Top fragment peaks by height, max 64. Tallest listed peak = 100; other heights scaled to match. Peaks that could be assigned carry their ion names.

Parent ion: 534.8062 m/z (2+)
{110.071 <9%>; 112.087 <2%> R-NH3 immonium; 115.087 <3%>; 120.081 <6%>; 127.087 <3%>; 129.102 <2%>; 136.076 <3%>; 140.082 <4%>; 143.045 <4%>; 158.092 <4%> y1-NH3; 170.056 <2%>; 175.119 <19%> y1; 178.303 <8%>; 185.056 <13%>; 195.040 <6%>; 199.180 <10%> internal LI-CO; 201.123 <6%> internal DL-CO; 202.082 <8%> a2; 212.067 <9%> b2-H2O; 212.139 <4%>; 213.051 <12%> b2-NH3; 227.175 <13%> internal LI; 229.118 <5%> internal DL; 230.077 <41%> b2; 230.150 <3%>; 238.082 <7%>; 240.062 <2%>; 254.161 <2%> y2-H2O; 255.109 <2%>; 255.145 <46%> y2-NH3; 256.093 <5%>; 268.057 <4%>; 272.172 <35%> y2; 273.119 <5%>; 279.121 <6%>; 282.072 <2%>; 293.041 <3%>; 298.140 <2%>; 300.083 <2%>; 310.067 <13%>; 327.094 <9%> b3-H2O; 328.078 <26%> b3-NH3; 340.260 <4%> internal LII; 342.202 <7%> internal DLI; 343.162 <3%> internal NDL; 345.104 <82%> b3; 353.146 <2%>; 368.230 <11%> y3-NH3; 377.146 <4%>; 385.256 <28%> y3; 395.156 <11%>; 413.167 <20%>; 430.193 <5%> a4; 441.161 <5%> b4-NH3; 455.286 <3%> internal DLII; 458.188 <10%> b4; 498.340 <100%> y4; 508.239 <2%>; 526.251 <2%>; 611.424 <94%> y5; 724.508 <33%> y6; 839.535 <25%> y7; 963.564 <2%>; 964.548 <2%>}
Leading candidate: DNDLIILPR (99%)
Modified residues: none | Theoretical neutral mass: 1067.5975 Da | Precursor error: +0.3 ppm | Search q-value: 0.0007 | Source protein: Disease resistance R13L4/SHOC-2-like LRR domain-containing protein (O3P69_011113, A0AAW0SU11) | Location: 167-175 | Order not shown by the fragments: D1-N2

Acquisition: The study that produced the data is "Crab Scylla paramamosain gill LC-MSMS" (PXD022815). Biological source: Scylla paramamosain. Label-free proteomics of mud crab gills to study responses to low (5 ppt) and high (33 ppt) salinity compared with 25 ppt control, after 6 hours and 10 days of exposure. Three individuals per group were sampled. The proteins underwent trypsin digestion. Which instrument and fragmentation? Orbitrap Fusion Lumos and HCD.